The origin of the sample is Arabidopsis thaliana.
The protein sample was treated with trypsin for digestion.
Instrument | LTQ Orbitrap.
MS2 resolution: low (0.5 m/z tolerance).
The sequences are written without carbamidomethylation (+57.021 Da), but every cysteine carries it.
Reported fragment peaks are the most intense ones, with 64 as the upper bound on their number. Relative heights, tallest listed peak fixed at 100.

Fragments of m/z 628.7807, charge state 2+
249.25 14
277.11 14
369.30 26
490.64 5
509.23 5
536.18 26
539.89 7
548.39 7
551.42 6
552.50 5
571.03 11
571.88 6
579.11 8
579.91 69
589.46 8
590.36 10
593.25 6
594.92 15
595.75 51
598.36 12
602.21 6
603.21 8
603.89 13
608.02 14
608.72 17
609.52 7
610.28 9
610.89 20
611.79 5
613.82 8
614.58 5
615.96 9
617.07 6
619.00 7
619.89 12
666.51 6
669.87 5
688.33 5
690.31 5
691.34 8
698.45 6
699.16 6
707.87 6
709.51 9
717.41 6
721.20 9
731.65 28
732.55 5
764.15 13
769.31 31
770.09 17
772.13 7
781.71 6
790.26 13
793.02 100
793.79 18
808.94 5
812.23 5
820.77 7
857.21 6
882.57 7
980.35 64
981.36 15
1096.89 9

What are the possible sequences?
{"YLSEDLS[Phospho]PPR": "secure, 98%"}

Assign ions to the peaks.
y3 at 369.30, y4 at 536.18, y6 at 764.15, y8 at 980.35, y8++ at 490.64, b2 at 277.11, b5 at 608.02, b6 at 721.20, y5-H3PO4 at 551.42, y6-H3PO4 at 666.51, y8-H3PO4 at 882.57, b7-H3PO4 at 790.26, a2 at 249.25, parent-H3PO4++ at 579.91, parent-H2O++ at 619.89, y8 iso1 at 981.36

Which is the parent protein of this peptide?
At1g31870 (BUD13, Q9C6S8), residues 198 to 207 (not unique: other genes encoding it, 4).

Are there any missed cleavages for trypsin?
It has none.